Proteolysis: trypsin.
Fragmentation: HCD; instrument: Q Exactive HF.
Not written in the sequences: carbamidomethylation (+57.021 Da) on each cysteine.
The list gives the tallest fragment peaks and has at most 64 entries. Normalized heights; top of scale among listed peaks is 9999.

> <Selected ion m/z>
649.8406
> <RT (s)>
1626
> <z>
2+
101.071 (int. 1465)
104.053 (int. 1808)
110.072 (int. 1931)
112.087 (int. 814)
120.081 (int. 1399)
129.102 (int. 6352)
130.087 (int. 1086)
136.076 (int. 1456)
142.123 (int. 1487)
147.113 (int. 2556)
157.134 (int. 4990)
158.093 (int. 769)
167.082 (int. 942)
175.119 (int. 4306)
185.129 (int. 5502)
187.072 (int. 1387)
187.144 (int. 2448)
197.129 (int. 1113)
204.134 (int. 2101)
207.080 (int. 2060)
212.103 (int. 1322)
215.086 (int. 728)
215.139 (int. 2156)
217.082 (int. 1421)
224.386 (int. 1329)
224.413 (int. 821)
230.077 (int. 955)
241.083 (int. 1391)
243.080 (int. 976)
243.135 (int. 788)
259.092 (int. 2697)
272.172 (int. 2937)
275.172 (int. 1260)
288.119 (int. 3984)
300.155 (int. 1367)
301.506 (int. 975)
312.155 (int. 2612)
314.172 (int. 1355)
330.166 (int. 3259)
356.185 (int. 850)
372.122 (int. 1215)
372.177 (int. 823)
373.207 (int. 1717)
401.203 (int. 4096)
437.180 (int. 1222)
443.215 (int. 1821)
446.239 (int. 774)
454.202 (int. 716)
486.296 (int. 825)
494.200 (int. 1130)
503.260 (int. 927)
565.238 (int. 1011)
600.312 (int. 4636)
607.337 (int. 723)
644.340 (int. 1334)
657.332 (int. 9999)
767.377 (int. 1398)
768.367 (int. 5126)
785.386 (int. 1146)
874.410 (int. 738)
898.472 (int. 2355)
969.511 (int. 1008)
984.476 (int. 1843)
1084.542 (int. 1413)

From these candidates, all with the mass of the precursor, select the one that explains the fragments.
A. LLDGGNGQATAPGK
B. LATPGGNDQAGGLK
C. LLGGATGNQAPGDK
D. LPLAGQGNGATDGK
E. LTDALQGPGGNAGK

Result: E, LTDALQGPGGNAGK. Counting the matched b and y ions gives 2 for A, 2 for B, 1 for C, 2 for D and 14 for E.

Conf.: 99%
Explained peaks: 101.071 is Imm-Q; 129.102 is y(1)-H2O+; 130.087 is y(1)-NH3+; 147.113 is y(1)+; 187.144 is a(2)+; 197.129 is b(2)-H2O+; 204.134 is y(2)+; 212.103 is internal GPG; 215.139 is b(2)+; 275.172 is y(3)+; 288.119 is internal TDA; 300.155 is internal DAL; 312.155 is b(3)-H2O+; 330.166 is b(3)+; 373.207 is a(4)+; 401.203 is b(4)+; 446.239 is y(5)+; 454.202 is internal PGGNAG; 503.260 is y(6)+; 600.312 is y(7)+; 657.332 is y(8)+; 768.367 is y(9)-NH3+; 785.386 is y(9)+; 898.472 is y(10)+; 969.511 is y(11)+; 1084.542 is y(12)+